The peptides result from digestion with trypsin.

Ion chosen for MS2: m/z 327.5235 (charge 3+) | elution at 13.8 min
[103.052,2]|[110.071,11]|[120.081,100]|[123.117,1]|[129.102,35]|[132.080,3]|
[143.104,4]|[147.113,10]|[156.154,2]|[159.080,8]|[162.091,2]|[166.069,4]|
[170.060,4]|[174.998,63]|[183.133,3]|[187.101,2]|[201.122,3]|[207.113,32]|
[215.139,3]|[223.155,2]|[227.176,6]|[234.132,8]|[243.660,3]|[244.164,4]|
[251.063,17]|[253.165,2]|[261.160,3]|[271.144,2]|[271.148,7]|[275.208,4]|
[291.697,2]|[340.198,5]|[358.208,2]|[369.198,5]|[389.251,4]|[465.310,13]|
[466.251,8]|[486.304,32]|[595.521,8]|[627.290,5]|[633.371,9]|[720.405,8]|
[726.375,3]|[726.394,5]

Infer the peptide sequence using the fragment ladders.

The precursor m/z of 327.5235 at charge 3+ translates to a neutral mass of 979.549 Da.

The y series goes from the C-terminus, and its starting value is water plus a proton (19.018):
y1 147.113: +128.095 = K
y2 275.208: +128.095 = K
y3 389.251: +114.043 = N
y4 486.304: +97.053 = P
y5 633.371: +147.067 = F
y6 720.405: +87.034 = S
From the last y ion up to MH+: 260.15 = perhaps F + L/I (order unknown)

Partial sequence: (260.15 Da)SFPNKK.

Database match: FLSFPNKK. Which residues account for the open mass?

260.15 = FL (calculated 260.152)
Total: 979.549 Da calculated, 979.549 Da from the precursor.

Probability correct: 0.99
Matched peaks: 120.081: immonium F, 129.102: y1-H2O, 147.113: y1, 261.160: b2, 275.208: y2, 340.198: PNK internal, 389.251: y3, 486.304: y4, 633.371: y5, 720.405: y6